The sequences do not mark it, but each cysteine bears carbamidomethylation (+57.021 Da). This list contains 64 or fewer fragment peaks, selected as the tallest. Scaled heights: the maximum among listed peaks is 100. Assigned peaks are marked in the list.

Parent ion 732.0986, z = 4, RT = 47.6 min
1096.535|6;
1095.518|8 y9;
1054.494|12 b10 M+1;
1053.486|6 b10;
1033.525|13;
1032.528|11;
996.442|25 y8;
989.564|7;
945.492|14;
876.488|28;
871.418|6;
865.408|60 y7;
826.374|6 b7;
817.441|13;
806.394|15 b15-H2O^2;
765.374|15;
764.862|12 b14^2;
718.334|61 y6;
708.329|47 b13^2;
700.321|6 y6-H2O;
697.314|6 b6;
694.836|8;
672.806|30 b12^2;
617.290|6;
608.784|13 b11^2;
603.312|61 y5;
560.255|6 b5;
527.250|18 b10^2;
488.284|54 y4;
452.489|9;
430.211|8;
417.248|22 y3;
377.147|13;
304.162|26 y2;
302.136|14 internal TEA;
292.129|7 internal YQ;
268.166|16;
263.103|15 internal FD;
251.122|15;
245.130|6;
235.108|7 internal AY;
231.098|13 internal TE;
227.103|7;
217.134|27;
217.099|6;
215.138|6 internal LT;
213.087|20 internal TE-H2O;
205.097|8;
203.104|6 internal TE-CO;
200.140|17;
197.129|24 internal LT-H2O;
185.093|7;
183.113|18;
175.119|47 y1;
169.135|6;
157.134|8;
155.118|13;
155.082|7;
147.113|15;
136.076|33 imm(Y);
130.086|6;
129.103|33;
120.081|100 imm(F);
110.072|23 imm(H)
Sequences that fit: {"IDHGHHEGVAYQALTEAVMFDDAIER at M+1": "good"}
Mods: none | Chemical formula: C127H190N36O42S | Calculated mass: 2923.3559 Da | Bonds covered: 17 of 25 | Taxon: Homo sapiens | Measured neutral mass: 2924.365 Da (M+1 peak) | Order not fixed by the main ion series: I1-H5, G8-A10, T15-A17

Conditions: Sample: Homo sapiens. Proteins were digested with trypsin. Note that fragmentation was by HCD.